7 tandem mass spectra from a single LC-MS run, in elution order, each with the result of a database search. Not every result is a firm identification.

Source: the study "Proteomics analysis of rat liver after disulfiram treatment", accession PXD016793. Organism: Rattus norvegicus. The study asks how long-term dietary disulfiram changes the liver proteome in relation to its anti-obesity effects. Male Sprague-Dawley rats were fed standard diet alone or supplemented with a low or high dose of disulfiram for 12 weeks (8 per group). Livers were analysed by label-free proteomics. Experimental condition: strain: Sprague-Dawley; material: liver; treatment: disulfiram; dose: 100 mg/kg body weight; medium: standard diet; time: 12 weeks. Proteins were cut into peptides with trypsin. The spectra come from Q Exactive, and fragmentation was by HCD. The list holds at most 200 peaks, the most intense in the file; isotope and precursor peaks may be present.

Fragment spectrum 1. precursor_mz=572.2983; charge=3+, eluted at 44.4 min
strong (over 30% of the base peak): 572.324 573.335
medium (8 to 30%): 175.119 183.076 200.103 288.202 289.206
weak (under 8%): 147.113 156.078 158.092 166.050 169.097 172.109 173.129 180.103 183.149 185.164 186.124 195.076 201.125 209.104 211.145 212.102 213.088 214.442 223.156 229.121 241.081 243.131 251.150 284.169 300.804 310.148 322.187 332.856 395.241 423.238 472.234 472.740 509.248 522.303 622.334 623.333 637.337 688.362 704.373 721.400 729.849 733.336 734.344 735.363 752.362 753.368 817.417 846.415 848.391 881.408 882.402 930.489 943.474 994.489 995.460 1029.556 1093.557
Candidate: AQTAHIVLEDGTK[Carbamidomethyl]M[Oxidation]K
P(correct): 0.60
Lower-ranked matches: AQTAHIVLEDGTKM[Oxidation]K[Carbamidomethyl] (confidence 0.10); another sequence or form (confidence 0.30)
The peaks do not settle the modification site.
Explained peaks (best match): 147.113 is y1, 172.109 is a2, 183.076 is b2-NH3, 200.103 is b2, 322.187 is internal AHI, 423.238 is internal TAHI, 509.248 is b5, 573.335 is y5-CH4SO, 622.334 is b6, 623.333 is b6 13C, 637.337 is y5, 688.362 is y6-CH4SO, 704.373 is b7-NH3, 721.400 is b7, 752.362 is y6, 753.368 is y6 13C, 881.408 is y7, 930.489 is y8-CH4SO, 994.489 is y8, 1029.556 is y9-CH4SO, 1093.557 is y9

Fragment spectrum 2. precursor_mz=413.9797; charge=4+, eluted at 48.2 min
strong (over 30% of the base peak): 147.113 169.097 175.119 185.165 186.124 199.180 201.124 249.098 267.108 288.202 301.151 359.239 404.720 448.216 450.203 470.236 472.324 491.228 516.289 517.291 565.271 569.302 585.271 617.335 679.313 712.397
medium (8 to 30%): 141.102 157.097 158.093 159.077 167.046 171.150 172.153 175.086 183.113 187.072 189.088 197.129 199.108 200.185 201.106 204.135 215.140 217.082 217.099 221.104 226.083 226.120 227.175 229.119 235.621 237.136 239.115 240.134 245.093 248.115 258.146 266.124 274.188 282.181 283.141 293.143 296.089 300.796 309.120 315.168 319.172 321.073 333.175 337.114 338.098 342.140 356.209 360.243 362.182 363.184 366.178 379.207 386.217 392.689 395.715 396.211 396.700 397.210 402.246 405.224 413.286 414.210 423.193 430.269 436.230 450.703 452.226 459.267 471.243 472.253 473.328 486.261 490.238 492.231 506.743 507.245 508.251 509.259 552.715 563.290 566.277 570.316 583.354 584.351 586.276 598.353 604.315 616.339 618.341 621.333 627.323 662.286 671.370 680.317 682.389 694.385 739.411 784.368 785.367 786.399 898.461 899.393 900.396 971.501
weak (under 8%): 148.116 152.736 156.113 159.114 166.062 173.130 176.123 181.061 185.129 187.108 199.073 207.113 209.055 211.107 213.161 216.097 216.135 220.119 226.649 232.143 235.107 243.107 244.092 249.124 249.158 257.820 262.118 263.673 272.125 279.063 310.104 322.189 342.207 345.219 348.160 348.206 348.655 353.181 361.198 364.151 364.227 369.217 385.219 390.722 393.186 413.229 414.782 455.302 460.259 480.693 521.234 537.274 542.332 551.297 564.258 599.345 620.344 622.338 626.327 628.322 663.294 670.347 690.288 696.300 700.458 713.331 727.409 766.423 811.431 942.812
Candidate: GKDIK[Carbamidomethyl]GVSEIVHEGK
P(correct): 0.70
Lower-ranked matches: another sequence or form (confidence 0.30)
Explained peaks: 147.113 is y1, 148.116 is y1 13C, 169.097 is b2-NH3, 186.124 is b2, 187.108 is y2-NH3, 199.108 is b4-NH3++, 204.135 is y2, 235.621 is y4++, 283.141 is b3-H2O, 301.151 is b3, 315.168 is y3-H2O, 333.175 is y3, 369.217 is b7-H2O++, 452.226 is y4-H2O, 470.236 is y4, 471.243 is y4 13C, 486.261 is b9++, 551.297 is y5-H2O, 569.302 is y5, 599.345 is b5, 620.344 is y11++, 682.389 is y6, 811.431 is y7, 898.461 is y8

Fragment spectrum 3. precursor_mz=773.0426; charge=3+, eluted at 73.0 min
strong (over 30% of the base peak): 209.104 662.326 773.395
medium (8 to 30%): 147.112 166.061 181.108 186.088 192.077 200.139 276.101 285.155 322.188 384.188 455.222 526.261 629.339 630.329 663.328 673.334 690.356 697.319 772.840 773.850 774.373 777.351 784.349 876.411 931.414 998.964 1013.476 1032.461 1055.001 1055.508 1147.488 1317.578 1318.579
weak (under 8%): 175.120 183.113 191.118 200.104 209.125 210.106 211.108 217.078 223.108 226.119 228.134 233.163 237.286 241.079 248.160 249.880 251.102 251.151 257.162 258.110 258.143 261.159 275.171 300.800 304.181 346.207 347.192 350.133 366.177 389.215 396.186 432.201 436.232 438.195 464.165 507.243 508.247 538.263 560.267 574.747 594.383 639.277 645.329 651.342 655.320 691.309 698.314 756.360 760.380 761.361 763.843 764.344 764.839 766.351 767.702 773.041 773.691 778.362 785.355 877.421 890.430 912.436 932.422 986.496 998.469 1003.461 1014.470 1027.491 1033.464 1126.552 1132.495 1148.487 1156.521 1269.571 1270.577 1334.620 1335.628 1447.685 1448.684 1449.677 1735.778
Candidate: AHLSELHC[Carbamidomethyl]DKLHVDPENFR
P(correct): 0.99
Precursor error: -0.4 ppm
Bonds covered: 12 of 18
Order not shown by the fragments: A1-H2, S4-E5, H7-K10, P15-E16
Explained peaks: 175.120 is y1, 181.108 is a2, 209.104 is b2, 210.106 is b2 13C, 304.181 is b3-H2O, 322.188 is b3, 436.232 is y3, 507.243 is y8++, 538.263 is b5, 651.342 is b6, 662.326 is y5, 663.328 is y5 13C, 756.360 is y12-H2O++, 773.041 is parent+++, 777.351 is y6, 876.411 is y7, 877.421 is y7 13C, 890.430 is y14++, 998.469 is b17++, 998.964 is b17++ 13C, 1013.476 is y8, 1055.001 is y17++, 1055.508 is y17++ 13C, 1126.552 is y9

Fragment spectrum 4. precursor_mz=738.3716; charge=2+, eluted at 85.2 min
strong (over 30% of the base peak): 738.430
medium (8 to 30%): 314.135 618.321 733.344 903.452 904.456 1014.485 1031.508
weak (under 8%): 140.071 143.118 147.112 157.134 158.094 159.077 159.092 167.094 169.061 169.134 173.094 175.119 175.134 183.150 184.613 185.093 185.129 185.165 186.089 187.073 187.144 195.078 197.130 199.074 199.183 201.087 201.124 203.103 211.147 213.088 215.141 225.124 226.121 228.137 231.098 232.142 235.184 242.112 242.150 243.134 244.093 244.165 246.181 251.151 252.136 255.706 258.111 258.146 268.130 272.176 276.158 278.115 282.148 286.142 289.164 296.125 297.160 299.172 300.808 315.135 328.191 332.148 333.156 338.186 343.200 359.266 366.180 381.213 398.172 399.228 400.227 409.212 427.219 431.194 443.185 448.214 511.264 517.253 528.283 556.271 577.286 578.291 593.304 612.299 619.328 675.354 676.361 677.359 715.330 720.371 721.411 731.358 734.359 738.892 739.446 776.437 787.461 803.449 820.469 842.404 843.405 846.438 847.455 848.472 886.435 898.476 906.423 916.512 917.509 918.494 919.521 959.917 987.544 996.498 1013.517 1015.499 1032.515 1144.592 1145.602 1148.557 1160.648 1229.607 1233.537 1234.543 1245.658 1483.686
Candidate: ETTIQGLDGLSE[Carbamidomethyl]R
P(correct): 0.75
Lower-ranked matches: another sequence or form (confidence 0.25)
Explained peaks: 158.094 is y1-NH3, 175.119 is y1, 186.089 is internal QG, 187.144 is internal TI-CO, 197.130 is internal TI-H2O, 201.124 is internal LS, 203.103 is a2, 213.088 is b2-H2O, 215.141 is internal TI, 231.098 is b2, 242.150 is internal IQ, 258.146 is internal GLS, 286.142 is internal GLD, 299.172 is internal IQG, 314.135 is b3-H2O, 315.135 is b3-H2O 13C, 332.148 is b3, 343.200 is internal TIQ, 427.219 is b4-H2O, 431.194 is y3-NH3, 448.214 is y3, 556.271 is b5-NH3, 612.299 is b6-H2O, 618.321 is y5, 619.328 is y5 13C, 715.330 is y6-H2O, 733.344 is y6, 846.438 is y7, 886.435 is y8-NH3, 903.452 is y8, 904.456 is y8 13C, 1013.517 is y9-H2O, 1014.485 is y9-NH3, 1031.508 is y9, 1032.515 is y9 13C, 1144.592 is y10, 1145.602 is y10 13C, 1245.658 is y11

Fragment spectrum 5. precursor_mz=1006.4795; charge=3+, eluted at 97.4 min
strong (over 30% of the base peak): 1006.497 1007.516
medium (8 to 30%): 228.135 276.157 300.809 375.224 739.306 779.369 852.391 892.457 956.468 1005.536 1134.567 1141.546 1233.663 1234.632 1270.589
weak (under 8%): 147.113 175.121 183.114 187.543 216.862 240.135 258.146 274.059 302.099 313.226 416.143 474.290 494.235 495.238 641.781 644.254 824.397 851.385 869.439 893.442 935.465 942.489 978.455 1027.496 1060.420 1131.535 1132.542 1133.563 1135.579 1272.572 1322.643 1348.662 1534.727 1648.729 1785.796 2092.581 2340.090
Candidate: AGVLADDHLIEVN[Deamidated]GENVENASHEEVVEK
P(correct): 0.80
Lower-ranked matches: another sequence or form (confidence 0.20)
Explained peaks: 147.113 is y1, 228.135 is b3, 258.146 is y2-H2O, 276.157 is y2, 302.099 is internal ADD, 375.224 is y3, 416.143 is internal N[Deamidated]GEN, 474.290 is y4, 779.369 is b8, 869.439 is y7, 892.457 is b9, 956.468 is y8, 1027.496 is y9, 1134.567 is b11, 1135.579 is b11 13C, 1141.546 is y10, 1233.663 is b12, 1270.589 is y11, 1272.572 is b24++, 1348.662 is b13, 1534.727 is b15

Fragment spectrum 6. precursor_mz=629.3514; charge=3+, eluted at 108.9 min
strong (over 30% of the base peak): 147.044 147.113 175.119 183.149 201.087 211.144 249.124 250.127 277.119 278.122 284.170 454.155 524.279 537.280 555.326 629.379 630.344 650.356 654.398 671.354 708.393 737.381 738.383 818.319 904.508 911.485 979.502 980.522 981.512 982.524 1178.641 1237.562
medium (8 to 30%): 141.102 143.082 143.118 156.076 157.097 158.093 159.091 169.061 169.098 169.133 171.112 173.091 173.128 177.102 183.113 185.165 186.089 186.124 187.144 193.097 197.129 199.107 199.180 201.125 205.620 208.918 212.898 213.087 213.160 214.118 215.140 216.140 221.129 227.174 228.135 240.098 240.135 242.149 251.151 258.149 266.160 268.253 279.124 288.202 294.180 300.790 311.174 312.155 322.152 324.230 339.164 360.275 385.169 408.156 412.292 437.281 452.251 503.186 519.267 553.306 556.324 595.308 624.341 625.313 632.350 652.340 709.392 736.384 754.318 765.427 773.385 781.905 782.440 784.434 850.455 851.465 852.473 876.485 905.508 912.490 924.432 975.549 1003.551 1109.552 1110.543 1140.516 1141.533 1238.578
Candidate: IPLPTS[Formyl]APVAEQVSALHK
P(correct): 0.50
Lower-ranked matches: IPLPT[Formyl]SAPVAEQVSALHK (confidence 0.35)
The peaks do not settle the modification site.
Protein: Beta-ureidopropionase (Upb1, Q03248)
Explained peaks (best match): 147.113 is y1, 183.149 is a2, 211.144 is b2, 266.160 is y2-H2O, 284.170 is y2, 324.230 is b3, 385.169 is internal PTS[Formyl]A, 555.326 is y5, 556.324 is y5 13C, 595.308 is internal PLPTS[Formyl]A, 654.398 is y6, 708.393 is b7, 709.392 is b7 13C, 765.427 is y7-NH3, 773.385 is y15-NH3++, 781.905 is y15++, 782.440 is y7, 904.508 is b9, 905.508 is b9 13C, 911.485 is y8, 912.490 is y8 13C, 975.549 is b10, 1178.641 is y11

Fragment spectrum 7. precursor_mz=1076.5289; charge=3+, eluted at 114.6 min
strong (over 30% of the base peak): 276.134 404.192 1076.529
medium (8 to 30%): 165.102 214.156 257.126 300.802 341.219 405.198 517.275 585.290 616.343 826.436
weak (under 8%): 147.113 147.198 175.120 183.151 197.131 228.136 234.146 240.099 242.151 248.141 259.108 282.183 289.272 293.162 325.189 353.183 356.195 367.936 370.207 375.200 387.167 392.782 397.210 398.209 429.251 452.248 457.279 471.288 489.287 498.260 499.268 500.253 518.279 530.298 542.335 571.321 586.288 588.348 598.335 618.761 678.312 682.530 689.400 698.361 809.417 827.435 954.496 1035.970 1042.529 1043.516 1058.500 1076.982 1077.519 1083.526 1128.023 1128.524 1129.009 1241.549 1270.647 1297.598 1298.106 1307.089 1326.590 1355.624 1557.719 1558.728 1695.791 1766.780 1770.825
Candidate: FQQLVQQVALGTM[Oxidation]AHC[Carbamidomethyl]QNLTDQLSTYSK with an M+2 precursor
P(correct): 0.90
Bonds covered: 14 of 27
Protein: Elongation factor Ts, mitochondrial (Tsfm, Q9QYU2)
Order not shown by the fragments: F1-Q2, Q6-V8, A9-L10, G11-H15, C16-D21
Explained peaks: 147.113 is y1, 214.156 is internal QL-CO, 228.136 is internal VQ, 234.146 is y2, 242.151 is internal QL, 248.141 is a2, 257.126 is internal QQ, 259.108 is b2-NH3, 276.134 is b2, 341.219 is internal QLV, 356.195 is internal VQQ, 370.207 is internal QQL, 387.167 is b3-NH3, 397.210 is y3, 404.192 is b3, 405.198 is b3 13C, 498.260 is y4, 500.253 is b4-NH3, 517.275 is b4, 518.279 is b4 13C, 585.290 is y5, 586.288 is y5 13C, 588.348 is a5, 598.335 is b5-H2O, 616.343 is b5, 698.361 is y6, 809.417 is y7-NH3, 826.436 is y7, 827.435 is y7 13C, 954.496 is b8-NH3, 1035.970 is y18++, 1083.526 is b19-H2O++, 1128.023 is y20++, 1128.524 is y20++ 13C, 1557.719 is y13, 1558.728 is y13 13C